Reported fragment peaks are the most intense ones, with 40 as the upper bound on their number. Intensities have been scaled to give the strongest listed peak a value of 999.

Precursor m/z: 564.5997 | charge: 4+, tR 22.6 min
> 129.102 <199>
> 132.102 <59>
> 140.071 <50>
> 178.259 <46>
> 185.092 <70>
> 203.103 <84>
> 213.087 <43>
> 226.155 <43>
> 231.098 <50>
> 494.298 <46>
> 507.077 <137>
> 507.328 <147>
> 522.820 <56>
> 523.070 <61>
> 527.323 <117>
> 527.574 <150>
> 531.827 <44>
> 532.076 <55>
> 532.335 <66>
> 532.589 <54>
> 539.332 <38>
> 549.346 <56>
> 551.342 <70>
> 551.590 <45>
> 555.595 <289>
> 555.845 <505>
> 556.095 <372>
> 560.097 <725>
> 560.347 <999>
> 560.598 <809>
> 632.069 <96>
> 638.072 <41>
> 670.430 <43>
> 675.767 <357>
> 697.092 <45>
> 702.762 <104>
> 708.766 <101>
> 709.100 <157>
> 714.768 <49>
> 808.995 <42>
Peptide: ETPKKKKKRFSFKKSFKL [60%]
Fragment matches:
| m/z | ion |
|---|---|
| 560.347 | parent-NH3++++ |
| 560.598 | parent-NH3++++ iso1 |
| 560.097 | parent-H2O++++ |
| 675.767 | y16+++ |
| 709.100 | b17+++ iso1 |
| 507.328 | y16++++ iso1 |
| 507.077 | y16++++ |
| 708.766 | b17+++ |
| 203.103 | a2 |
| 132.102 | y1 |
| 231.098 | b2 |
| 494.298 | y4 |
| 213.087 | b2-H2O |

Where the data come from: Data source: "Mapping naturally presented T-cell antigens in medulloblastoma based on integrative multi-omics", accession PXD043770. Material from Homo sapiens was analysed. Recorded for this sample: material: brain tumor tissue; clinical group: medulloblastoma; extract: HLA class II immunoprecipitation (Tü39 and L243). No protease was added before measurement. The spectra come from Orbitrap Fusion Lumos, and fragmentation was by HCD.